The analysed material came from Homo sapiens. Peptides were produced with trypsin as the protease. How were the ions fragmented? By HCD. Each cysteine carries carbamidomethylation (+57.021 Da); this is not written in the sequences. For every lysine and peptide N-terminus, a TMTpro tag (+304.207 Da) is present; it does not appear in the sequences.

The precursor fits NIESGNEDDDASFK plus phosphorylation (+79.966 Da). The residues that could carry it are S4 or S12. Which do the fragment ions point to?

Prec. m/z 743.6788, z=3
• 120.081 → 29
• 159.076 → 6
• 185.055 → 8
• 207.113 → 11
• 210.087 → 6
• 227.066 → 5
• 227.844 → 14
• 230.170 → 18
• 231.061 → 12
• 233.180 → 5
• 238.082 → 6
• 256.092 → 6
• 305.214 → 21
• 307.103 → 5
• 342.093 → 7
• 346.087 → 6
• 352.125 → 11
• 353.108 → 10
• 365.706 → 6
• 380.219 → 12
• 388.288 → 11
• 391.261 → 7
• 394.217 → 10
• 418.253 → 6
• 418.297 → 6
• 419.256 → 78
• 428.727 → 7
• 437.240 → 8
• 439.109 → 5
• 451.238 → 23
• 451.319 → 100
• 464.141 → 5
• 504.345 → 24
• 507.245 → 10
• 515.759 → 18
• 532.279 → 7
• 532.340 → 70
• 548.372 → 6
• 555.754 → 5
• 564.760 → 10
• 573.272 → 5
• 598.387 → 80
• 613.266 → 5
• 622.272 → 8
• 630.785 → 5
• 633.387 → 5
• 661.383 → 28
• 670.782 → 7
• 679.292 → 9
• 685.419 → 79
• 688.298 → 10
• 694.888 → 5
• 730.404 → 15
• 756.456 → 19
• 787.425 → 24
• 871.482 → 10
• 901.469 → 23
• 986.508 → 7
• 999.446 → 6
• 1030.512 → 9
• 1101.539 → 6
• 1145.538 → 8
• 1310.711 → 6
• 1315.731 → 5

Site assignment: S4 (NIES(ph)GNEDDDASFK). The modification must be on S4, not on S12, to fit y3+ at 685.419, y4+ at 756.456 and y5+ at 871.482.

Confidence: high, 99%
Peak assignments: 451.32 -> y1+, 598.39 -> y2+, 685.42 -> y3+, 419.26 -> b1+, 532.34 -> b2+, 120.08 -> F immonium, 661.38 -> b3+, 504.35 -> a2+, 787.43 -> b5-H3PO4+, 901.47 -> b6-H3PO4+, 305.21 -> cleaved tag, 756.46 -> y4+, 730.40 -> b4-H3PO4+, 231.06 -> DD internal, 871.48 -> y5+, 1030.51 -> b7-H3PO4+, 1145.54 -> b8-H3PO4+, 391.26 -> a1+, 986.51 -> y6+, 1101.54 -> y7+, 999.45 -> b6+, 159.08 -> AS internal, 346.09 -> DDD internal, 633.39 -> a3+